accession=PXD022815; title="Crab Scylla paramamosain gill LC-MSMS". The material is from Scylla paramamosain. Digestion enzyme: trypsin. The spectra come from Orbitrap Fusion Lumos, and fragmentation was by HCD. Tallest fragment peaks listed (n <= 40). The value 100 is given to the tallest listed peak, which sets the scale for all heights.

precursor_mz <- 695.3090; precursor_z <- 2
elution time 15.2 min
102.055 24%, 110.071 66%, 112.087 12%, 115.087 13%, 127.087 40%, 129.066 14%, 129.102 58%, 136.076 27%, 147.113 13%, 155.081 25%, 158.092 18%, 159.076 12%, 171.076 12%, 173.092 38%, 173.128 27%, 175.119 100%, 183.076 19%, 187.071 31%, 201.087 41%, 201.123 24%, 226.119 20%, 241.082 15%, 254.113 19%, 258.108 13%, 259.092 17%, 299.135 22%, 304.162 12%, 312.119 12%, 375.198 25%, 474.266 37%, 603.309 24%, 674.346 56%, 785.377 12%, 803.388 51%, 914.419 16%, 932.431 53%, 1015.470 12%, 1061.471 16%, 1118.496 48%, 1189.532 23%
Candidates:
1. EAAGEEEAEVAER	99%
Modifications: none
Elemental formula: C55H88N16O26
Calculated monoisotopic mass: 1388.6056 Da
Precursor error: -1.5 ppm
Explained intensity: 67%
Backbone bonds with an ion: 11 of 12
Source protein: Splicing factor 3B subunit 3 (O3P69_016348, A0AAW0TDQ3)
Taxon: Scylla paramamosain
Order taken from the database: E1-A2
Ion assignments:
102.055 24% a1, 110.071 66% none, 112.087 12% immonium R-NH3, 115.087 13% none, 127.087 40% none, 129.066 14% int AG, 129.102 58% none, 136.076 27% none, 147.113 13% none, 155.081 25% none, 158.092 18% y1-NH3, 159.076 12% int GE-CO, 171.076 12% none, 173.092 38% a2, 173.128 27% none, 175.119 100% y1, 183.076 19% b2-H2O, 187.071 31% int GE, 201.087 41% b2, 201.123 24% none, 226.119 20% none, 241.082 15% int EE-H2O, 254.113 19% b3-H2O, 258.108 13% int AGE, 259.092 17% int EE, 299.135 22% none, 304.162 12% y2, 312.119 12% none, 375.198 25% y3, 474.266 37% y4, 603.309 24% y5, 674.346 56% y6, 785.377 12% y7-H2O, 803.388 51% y7, 914.419 16% y8-H2O, 932.431 53% y8, 1015.470 12% none, 1061.471 16% y9, 1118.496 48% y10, 1189.532 23% y11